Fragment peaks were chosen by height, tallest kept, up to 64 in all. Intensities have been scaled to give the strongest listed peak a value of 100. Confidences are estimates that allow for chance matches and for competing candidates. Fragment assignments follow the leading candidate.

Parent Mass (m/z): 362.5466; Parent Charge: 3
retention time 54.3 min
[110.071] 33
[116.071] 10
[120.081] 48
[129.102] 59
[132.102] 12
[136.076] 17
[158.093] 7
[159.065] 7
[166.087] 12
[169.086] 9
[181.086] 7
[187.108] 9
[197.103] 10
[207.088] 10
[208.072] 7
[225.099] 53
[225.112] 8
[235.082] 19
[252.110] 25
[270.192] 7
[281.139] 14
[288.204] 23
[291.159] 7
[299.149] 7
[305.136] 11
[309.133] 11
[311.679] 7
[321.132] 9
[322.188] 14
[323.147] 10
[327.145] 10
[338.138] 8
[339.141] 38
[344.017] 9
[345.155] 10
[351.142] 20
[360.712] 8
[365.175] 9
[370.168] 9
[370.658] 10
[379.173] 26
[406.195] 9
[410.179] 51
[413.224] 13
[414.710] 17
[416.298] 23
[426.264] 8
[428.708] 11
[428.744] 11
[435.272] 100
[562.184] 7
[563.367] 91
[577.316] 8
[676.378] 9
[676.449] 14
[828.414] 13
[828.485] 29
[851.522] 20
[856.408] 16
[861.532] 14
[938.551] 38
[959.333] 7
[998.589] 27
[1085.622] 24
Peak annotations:
- y3, 435.272
- y4, 563.367
- b2, 225.099
- b4, 410.179
- imm. F, 120.081
- b3, 339.141
- imm. H, 110.071
- y8, 998.589
- internal-HN, 252.110
- prec, 1085.622
- y7, 861.532
- y2, 322.188
- y5, 676.449
- y1, 166.087
- internal-HNA, 323.147
- b2-H2O, 207.088
- a2, 197.103
- b3-H2O, 321.132
- internal-LR, 270.192
Proposed peptide: SHNALKLRF 0.99
Chemical formula: C49H80N16O12 | Calculated monoisotopic mass: 1084.6142 Da | Share of listed intensity explained: 49% | Bond coverage: 8 of 8 | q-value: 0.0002 | Protein match: Creatine kinase B-type (CKB, P12277) | Position in protein: 6-14 | Measured neutral mass: 1084.618 Da

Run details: Taxonomy: Homo sapiens. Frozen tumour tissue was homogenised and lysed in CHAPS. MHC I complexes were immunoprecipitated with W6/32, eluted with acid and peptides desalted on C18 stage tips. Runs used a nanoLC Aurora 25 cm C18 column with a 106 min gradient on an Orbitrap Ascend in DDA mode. Experimental condition: material: primary tumor tissue (colon); clinical group: colorectal adenocarcinoma; extract: HLA class I peptides (W6/32 immunoprecipitation). A protease was not used on the sample before the peptides were measured. Tandem mass spectra were obtained on Orbitrap Ascend.